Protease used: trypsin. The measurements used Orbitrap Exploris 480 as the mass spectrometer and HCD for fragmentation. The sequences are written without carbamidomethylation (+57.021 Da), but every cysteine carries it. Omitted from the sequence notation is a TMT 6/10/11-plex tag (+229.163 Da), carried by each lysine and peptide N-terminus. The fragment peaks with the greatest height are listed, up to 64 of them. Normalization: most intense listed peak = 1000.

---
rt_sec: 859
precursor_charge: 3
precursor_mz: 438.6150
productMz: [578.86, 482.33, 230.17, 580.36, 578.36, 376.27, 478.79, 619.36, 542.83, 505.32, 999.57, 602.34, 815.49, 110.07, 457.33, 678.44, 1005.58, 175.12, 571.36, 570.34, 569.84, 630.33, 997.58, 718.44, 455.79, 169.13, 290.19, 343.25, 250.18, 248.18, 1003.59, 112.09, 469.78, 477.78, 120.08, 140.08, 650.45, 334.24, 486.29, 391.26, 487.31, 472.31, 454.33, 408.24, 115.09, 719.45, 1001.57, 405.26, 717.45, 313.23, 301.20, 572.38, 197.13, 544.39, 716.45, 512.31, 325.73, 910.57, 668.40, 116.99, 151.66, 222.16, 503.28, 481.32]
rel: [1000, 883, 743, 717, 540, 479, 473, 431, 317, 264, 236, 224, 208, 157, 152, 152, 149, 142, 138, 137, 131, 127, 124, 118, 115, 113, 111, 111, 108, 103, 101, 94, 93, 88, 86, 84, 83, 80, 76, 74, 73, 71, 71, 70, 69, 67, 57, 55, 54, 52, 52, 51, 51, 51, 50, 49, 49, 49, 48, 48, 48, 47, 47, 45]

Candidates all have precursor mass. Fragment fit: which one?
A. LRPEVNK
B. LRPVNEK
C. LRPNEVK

B, sequence LRPVNEK.

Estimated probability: 0.99
Assigned peaks: 112.09 [immonium R-NH3], 230.17 [whole tag], 250.18 [b2++], 290.19 [b3-NH3++], 343.25 [b1], 376.27 [y1], 405.26 [b5++], 408.24 [y5++], 469.78 [b6++], 477.78 [y6-NH3++], 482.33 [b2-NH3], 486.29 [y6++], 487.31 [y2-H2O], 505.32 [y2], 602.34 [y3-NH3], 619.36 [y3], 678.44 [b4-NH3], 718.44 [y4], 815.49 [y5]